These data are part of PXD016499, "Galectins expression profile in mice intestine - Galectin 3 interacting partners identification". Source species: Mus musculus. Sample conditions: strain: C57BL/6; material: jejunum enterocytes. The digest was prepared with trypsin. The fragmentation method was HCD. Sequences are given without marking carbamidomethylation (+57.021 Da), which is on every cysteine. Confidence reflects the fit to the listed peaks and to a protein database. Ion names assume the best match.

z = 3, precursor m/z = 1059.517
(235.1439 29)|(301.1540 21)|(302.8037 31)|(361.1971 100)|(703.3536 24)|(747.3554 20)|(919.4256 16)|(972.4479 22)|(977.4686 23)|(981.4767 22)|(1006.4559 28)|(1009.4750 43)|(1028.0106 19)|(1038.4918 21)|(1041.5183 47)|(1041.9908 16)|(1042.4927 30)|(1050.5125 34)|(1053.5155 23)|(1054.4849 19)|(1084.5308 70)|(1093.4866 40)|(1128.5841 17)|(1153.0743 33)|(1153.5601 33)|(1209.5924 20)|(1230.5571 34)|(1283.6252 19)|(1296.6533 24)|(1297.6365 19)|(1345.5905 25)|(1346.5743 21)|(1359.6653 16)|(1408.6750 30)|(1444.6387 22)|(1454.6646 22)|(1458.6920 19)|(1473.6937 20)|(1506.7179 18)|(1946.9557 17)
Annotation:
y2	361.1971
y5	703.3536
y7	919.4256
y8	1006.4559
y9	1093.4866
y10	1230.5571
y11	1345.5905
y12	1444.6387
y19^2	1084.5308
y20^2	1153.0743
y21^2	1209.5924
b8	1009.4750
b13	1506.7179
b17	1946.9557
b25^2	1408.6750
b12-H2O	1359.6653
a2	235.1439
a8	981.4767
precursor-H2O^3	1053.5155
Peptide call: YVEGYFLHPTGLEILVDHSSTDVQDWR, 90%
PTMs: none
Formula: C145H210N36O45
Theoretical neutral mass: 3175.5251 Da
Backbone bonds with an ion: 12 of 26
Protein match: Diamine oxidase [copper-containing] (Aoc1, Q8JZQ5)
Protein positions: 206-232
Species: Mus musculus
Observed mass: 3175.529 Da
Order taken from the database: Y1-F6, P9-E13, T21-D22, V23-D25, W26-R27